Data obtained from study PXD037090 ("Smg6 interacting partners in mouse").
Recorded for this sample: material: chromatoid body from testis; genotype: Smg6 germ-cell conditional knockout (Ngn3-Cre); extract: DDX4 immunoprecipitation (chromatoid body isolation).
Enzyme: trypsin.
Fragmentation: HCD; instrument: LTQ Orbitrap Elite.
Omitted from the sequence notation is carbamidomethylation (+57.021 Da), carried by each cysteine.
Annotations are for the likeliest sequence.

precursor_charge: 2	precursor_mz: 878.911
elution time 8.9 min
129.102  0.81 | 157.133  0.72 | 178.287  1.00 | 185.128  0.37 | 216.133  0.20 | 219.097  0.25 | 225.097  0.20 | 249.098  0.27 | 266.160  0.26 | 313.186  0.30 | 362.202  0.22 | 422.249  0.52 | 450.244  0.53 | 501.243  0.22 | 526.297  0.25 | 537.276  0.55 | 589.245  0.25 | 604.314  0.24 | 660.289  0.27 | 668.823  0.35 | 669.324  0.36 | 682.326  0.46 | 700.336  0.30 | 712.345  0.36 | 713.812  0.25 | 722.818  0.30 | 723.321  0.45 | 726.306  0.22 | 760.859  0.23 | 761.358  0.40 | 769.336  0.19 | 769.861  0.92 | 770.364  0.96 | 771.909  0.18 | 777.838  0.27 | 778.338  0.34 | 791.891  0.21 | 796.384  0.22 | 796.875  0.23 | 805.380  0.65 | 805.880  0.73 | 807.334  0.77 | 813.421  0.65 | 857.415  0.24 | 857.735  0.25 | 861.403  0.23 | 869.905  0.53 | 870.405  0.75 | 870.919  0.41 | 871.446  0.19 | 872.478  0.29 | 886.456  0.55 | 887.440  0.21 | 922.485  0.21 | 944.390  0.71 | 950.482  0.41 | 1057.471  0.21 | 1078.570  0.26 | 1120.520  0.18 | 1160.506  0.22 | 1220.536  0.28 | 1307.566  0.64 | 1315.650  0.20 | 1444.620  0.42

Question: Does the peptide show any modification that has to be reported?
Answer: Nope.

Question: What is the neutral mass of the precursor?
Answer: Multiplying (m/z − 1.00728) by 2 gives a neutral mass of 1755.807 Da.

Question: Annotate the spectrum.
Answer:
mz,ion
219.097,y2+ +AE
807.334,y7+
944.390,y8+ +H
1057.471,y9+ +L
1220.536,y10+ +Y
1307.566,y11+ +S
1444.620,y12+ +H
722.818,y12++
185.128,b2+ +AL
313.186,b3+ +Q
450.244,b4+ +H
537.276,b5+ +S
700.336,b6+ +Y
813.421,b7+ +L
950.482,b8+ +H
1078.570,b9+ +K
604.314,b10++ +E
668.823,b11++ +E
712.345,b12++ +S
769.861,b13++ +D
805.380,b14++ +A
713.812,y12-H2O++
777.838,y13-H2O++
778.338,y13-NH3++
682.326,b6-H2O+
796.384,b7-NH3+
760.859,b13-H2O++
761.358,b13-NH3++
796.875,b14-NH3++
157.133,a2+
422.249,a4+
922.485,a8+
869.905,precursor-H2O++
225.097,internal HS
266.160,internal HK
501.243,internal HSYL
669.324,b11++ 13C
723.321,y12++ 13C
770.364,b13++ 13C
805.880,b14++ 13C
870.405,precursor-H2O++ 13C

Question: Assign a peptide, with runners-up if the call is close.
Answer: ALQHSYLHKEESDAE 99%

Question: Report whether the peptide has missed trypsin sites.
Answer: Number missed: 1, directly after K9.

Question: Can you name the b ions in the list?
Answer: b2, b3, b4, b5, b6, b7, b8, b9, b10, b11, b12, b13 and b14.

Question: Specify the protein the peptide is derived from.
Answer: Cyclin-dependent kinase 4 (Cdk4, P30285), residues 289 to 303.

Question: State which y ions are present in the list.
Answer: y2, y7, y8, y9, y10, y11 and y12.